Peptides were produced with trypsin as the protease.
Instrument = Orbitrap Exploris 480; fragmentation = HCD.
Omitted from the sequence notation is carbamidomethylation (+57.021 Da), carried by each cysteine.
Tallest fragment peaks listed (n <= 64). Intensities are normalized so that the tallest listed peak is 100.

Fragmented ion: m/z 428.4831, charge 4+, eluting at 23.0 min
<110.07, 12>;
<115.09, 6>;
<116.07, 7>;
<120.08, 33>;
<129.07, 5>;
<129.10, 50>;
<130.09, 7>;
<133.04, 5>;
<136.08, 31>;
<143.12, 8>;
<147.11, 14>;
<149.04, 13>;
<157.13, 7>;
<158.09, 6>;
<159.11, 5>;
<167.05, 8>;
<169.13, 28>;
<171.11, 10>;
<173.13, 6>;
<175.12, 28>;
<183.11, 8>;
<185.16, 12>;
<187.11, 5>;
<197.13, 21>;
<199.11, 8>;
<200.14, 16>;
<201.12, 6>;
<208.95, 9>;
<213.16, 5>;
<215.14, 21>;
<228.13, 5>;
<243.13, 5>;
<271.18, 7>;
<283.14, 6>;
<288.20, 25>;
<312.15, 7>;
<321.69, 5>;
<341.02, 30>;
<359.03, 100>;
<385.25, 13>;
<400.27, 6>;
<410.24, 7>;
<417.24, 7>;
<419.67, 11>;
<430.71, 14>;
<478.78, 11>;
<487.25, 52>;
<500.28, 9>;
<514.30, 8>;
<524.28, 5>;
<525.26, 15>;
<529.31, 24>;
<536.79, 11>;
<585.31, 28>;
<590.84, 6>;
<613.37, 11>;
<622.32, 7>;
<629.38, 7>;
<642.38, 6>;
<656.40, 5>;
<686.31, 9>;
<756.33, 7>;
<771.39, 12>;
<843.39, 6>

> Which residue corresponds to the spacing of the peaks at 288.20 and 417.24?
The gap equals 129.04 and corresponds to glutamate (E), which has a residue mass of 129.04.

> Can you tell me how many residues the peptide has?
15 amino acid residues.

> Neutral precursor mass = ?
Applying (m/z − 1.00728) × 4 yields 1709.903 Da.

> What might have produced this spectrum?
* QGKLDPVIGRDDEIR, probability 99%

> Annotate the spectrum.
ion	m/z
a2	158.09
y1	175.12
y2-NH3	271.18
y2	288.20
DPV internal	312.15
b4-NH3	410.24
y3	417.24
y7++	430.71
y8++	487.25
b5-H2O	524.28
b5-NH3	525.26
y9++	536.79
y10++	585.31
b6-NH3	622.32
y7-NH3	843.39

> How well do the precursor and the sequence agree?
Against the calculated m/z of 428.4838, the error is -1.6 ppm.